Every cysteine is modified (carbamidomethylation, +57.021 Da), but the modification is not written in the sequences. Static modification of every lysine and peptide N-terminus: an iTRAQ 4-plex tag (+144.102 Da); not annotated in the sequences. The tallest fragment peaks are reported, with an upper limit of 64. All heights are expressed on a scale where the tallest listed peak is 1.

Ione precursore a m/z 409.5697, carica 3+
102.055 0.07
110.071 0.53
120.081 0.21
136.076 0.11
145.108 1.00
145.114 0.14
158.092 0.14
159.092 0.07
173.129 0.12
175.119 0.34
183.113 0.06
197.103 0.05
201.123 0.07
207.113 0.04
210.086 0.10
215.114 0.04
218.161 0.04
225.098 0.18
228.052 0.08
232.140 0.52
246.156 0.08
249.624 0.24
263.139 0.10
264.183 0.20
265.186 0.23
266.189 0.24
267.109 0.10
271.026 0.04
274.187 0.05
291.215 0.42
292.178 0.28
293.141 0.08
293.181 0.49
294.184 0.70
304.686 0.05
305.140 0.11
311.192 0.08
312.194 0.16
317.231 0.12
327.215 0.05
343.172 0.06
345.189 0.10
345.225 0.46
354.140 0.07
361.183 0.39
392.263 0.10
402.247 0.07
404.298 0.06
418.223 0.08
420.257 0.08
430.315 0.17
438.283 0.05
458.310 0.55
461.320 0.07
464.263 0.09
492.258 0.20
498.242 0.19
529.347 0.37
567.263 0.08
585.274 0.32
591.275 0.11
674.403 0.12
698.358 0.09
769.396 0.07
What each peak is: imm E = 102.06; imm H = 110.07; cleaved tag = 145.11; y1-NH3 = 158.09; internal-LS-CO = 173.13; y1 = 175.12; internal-LS-H2O = 183.11; internal-SH-CO = 197.10; internal-LS = 201.12; y2-NH3 = 215.11; internal-SH = 225.10; b1 = 232.14; y4++ = 249.62; internal-HE = 267.11; y5++ = 293.14; a2 = 317.23; b2-H2O = 327.22; y3-H2O = 343.17; b2 = 345.23; internal-SHE = 354.14; y3 = 361.18; a3 = 430.32; b3 = 458.31; y4 = 498.24; b4 = 529.35; y5-H2O = 567.26; y5 = 585.27; y6 = 698.36; y7 = 769.40
Peptide call: SILALSHEGR (very strong)
Chemical formula: C50[13C]3H91N16[15N]O16
Precursor mass error: -2.3 ppm
Bonds covered: 8 of 9
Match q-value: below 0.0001
Protein's organism: Mus musculus

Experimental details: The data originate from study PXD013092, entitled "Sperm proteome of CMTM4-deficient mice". The material is from Mus musculus. Conditions of this sample: material: sperm; itraq mix: Cmtm4 knockout and wild type. The digestion used trypsin. Spectrometer: Q Exactive.